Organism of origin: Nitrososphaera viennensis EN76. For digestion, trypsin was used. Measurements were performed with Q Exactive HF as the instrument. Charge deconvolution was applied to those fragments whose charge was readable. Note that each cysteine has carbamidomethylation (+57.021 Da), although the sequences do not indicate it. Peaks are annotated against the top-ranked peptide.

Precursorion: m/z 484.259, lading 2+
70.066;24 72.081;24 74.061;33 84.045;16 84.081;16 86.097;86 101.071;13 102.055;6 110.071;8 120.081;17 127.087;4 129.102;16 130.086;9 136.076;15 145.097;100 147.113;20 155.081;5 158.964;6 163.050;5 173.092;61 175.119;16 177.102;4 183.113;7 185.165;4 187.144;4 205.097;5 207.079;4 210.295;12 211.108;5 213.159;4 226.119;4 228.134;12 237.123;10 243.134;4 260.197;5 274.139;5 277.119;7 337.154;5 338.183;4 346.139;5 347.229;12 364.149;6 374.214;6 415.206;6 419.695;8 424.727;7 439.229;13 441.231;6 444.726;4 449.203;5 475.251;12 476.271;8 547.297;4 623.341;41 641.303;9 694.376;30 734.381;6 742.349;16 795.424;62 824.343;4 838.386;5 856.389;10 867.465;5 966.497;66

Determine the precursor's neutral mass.
966.503 Da, obtained as 2 × (m/z − 1.00728).

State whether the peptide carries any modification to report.
The answer is no.

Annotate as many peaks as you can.
ion	m/z
y1 +K	147.11
y2 +I	260.20
y3 +S	347.23
y4 +E	476.27
y5 +F	623.34
y6 +A	694.38
y7 +T	795.42
b2 +TA	173.09
b3 +T	274.14
y1-18	129.10
y1-17	130.09
y8-18^2	424.73
b2-18	155.08
a1	74.06
a2	145.10
prec-18^2	475.25
FE internal	277.12
FES-18 internal	346.14
FES internal	364.15
TAFE internal	449.20
Imm-E-18	84.05
Imm-K-17	84.08
Imm-L/I	86.10
Imm-E	102.06
Imm-F	120.08

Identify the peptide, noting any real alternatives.
1) TATAFESIK [99%]

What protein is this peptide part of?
Elongation factor 2 (fusA, A0A060HQK7), residues 410 to 418.